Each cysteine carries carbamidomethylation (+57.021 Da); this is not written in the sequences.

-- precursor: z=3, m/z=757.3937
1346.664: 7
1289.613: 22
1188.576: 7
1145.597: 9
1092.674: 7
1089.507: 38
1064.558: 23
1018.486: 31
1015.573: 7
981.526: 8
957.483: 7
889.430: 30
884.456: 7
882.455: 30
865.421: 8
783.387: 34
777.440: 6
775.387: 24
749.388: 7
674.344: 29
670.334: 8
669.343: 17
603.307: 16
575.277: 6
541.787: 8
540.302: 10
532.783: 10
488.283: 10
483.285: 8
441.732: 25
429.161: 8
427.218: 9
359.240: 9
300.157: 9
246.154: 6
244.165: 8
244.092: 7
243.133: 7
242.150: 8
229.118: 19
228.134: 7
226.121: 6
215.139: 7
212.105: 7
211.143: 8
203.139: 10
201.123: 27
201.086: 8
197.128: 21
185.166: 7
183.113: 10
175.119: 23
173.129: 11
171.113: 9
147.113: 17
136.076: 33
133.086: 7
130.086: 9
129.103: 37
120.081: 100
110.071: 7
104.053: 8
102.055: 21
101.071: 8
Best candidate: PTDLIENVVTVAENTADELAR - 99%
Mods: none
Chemical formula: C96H160N26O37
Precursor mass error: +6.8 ppm
Share of listed intensity explained: 54%
Bond coverage: 17 of 20
Protein match: Afadin (AFDN, P55196)
Protein positions: 895-915
Protein's organism: Homo sapiens
Residues the ladder does not order: P1-L4
Peak labels:
1346.664: 7 [?]
1289.613: 22 [y12]
1188.576: 7 [y11]
1145.597: 9 [?]
1092.674: 7 [?]
1089.507: 38 [y10]
1064.558: 23 [b10-H2O]
1018.486: 31 [y9]
1015.573: 7 [?]
981.526: 8 [b9]
957.483: 7 [?]
889.430: 30 [y8]
884.456: 7 [?]
882.455: 30 [b8]
865.421: 8 [b8-NH3]
783.387: 34 [b7]
777.440: 6 [?]
775.387: 24 [y7]
749.388: 7 [?]
674.344: 29 [y6]
670.334: 8 [?]
669.343: 17 [b6]
603.307: 16 [y5]
575.277: 6 [?]
541.787: 8 [?]
540.302: 10 [b5]
532.783: 10 [?]
488.283: 10 [y4]
483.285: 8 [?]
441.732: 25 [?]
429.161: 8 [?]
427.218: 9 [b4]
359.240: 9 [y3]
300.157: 9 [int VAE]
246.154: 6 [y2]
244.165: 8 [?]
244.092: 7 [int EN]
243.133: 7 [int IE]
242.150: 8 [?]
229.118: 19 [int DL]
228.134: 7 [?]
226.121: 6 [?]
215.139: 7 [int IE-CO]
212.105: 7 [?]
211.143: 8 [?]
203.139: 10 [?]
201.123: 27 [int VT]
201.086: 8 [int AE]
197.128: 21 [?]
185.166: 7 [?]
183.113: 10 [int VT-H2O]
175.119: 23 [y1]
173.129: 11 [int VT-CO]
171.113: 9 [a2]
147.113: 17 [?]
136.076: 33 [?]
133.086: 7 [?]
130.086: 9 [?]
129.103: 37 [?]
120.081: 100 [?]
110.071: 7 [?]
104.053: 8 [?]
102.055: 21 [imm. E]
101.071: 8 [?]

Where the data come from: The sample was taken from Homo sapiens. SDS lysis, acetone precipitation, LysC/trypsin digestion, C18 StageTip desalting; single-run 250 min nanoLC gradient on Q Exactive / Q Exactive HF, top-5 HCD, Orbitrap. Sample details: material: cell line; strain: SKOV3IP1. Dissociation method: HCD.